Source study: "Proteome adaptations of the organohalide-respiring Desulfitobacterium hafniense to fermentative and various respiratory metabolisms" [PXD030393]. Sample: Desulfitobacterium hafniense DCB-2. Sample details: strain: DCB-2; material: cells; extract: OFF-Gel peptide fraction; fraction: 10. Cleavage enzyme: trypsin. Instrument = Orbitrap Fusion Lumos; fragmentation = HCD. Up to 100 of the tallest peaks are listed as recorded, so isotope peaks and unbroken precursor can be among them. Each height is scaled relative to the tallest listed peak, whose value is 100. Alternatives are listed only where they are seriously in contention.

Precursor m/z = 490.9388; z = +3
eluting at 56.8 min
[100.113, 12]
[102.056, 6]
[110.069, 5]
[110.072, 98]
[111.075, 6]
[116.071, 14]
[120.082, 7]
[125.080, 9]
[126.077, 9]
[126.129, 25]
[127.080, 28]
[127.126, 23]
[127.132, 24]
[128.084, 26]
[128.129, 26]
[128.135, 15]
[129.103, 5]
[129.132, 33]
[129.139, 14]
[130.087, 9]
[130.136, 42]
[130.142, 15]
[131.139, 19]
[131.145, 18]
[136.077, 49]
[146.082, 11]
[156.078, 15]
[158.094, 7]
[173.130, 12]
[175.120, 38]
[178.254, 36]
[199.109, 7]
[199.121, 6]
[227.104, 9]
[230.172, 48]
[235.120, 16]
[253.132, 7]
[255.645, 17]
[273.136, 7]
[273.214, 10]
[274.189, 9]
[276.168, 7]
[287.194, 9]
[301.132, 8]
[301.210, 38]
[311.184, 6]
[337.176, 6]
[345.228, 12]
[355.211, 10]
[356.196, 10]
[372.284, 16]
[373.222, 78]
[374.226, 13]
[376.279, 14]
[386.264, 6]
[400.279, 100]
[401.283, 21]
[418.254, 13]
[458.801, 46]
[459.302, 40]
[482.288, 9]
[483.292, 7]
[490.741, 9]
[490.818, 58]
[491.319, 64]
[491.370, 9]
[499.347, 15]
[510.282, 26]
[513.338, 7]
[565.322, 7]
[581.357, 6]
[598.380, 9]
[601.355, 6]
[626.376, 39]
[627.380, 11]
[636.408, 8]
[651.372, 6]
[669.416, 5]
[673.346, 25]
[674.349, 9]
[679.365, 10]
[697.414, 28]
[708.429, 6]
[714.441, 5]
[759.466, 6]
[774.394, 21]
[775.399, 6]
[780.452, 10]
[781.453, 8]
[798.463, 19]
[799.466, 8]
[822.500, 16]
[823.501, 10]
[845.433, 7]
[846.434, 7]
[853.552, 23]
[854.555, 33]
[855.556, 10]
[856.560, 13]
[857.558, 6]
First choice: (tmt)-AVPEATYHPTR
ID confidence: 0.99
Modifications: a TMT 6/10/11-plex tag on the N-terminus | Formula: C63[13C]4H104N17[15N]O19 | Calculated mass: 1469.7830 Da | Error: +7.9 ppm | Intensity explained: 61% | Backbone bonds with an ion: 9 of 10 | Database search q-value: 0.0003 | Precursor neutral mass: 1469.795 Da
What each peak is:
175.12,y1+
276.17,y2+
373.22,y3+
510.28,y4+
255.65,y4++
673.35,y5+
337.18,y5++
774.39,y6+
845.43,y7+
301.21,b1+
400.28,b2+
626.38,b4+
697.41,b5+
798.46,b6+
158.09,y1-NH3+
355.21,y3-H2O+
356.20,y3-NH3+
780.45,b6-H2O+
273.21,a1+
372.28,a2+
598.38,a4+
669.42,a5+
199.11,int. PT
227.10,int. PE
235.12,int. HP
273.14,int. YH-CO
301.13,int. YH
102.06,E immonium
110.07,H immonium
136.08,Y immonium
230.17,tag ion
126.13,tag reporter
127.13,tag reporter
127.13,tag reporter
128.13,tag reporter
128.14,tag reporter
129.13,tag reporter
129.14,tag reporter
130.14,tag reporter
130.14,tag reporter
131.14,tag reporter
131.15,tag reporter
111.08,H immonium iso1
374.23,y3+ iso1
401.28,b2+ iso1
627.38,b4+ iso1
674.35,y5+ iso1
775.40,y6+ iso1
781.45,b6-H2O+ iso1
799.47,b6+ iso1
846.43,y7+ iso1